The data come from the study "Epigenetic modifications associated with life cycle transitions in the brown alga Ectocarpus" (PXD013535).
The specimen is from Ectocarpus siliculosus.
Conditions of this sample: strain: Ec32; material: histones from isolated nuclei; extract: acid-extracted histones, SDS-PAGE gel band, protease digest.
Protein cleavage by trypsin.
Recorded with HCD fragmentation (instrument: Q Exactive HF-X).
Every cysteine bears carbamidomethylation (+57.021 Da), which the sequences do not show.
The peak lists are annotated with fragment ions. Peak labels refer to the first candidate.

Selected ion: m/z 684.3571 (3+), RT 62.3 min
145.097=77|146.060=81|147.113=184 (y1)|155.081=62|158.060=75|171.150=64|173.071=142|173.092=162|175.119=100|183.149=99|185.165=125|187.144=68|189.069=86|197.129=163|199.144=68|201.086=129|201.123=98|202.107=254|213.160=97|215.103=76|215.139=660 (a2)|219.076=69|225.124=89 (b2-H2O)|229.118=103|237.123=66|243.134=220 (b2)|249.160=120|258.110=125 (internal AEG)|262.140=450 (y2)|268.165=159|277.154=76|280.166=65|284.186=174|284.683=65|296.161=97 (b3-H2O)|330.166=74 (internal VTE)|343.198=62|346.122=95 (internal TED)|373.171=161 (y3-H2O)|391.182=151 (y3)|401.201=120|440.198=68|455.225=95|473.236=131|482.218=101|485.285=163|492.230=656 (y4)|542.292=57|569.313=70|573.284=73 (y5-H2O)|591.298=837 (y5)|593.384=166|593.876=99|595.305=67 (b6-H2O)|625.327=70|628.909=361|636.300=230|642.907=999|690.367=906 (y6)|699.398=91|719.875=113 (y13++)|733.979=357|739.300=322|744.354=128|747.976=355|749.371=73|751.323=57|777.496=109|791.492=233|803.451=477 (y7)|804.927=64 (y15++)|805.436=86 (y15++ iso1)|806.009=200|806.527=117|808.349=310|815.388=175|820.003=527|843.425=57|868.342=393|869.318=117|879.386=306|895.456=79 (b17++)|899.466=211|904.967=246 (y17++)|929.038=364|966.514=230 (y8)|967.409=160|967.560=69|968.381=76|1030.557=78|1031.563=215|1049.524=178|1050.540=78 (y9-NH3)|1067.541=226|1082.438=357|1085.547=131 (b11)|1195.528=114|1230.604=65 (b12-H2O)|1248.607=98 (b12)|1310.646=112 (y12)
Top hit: ELAEGIKGDATYLVVTEDK
Estimated probability: 99%
PTMs: none
Molecular formula: C90H147N21O33
Share of listed intensity explained: 36%
Bonds covered: 12 of 18
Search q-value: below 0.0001
Protein match: plastoquinol--plastocyanin reductase (PETC, D7FL45)
Position in protein: 125-143
Order not shown by the fragments: E1-L2, A3-E4, G5-I6, G8-T11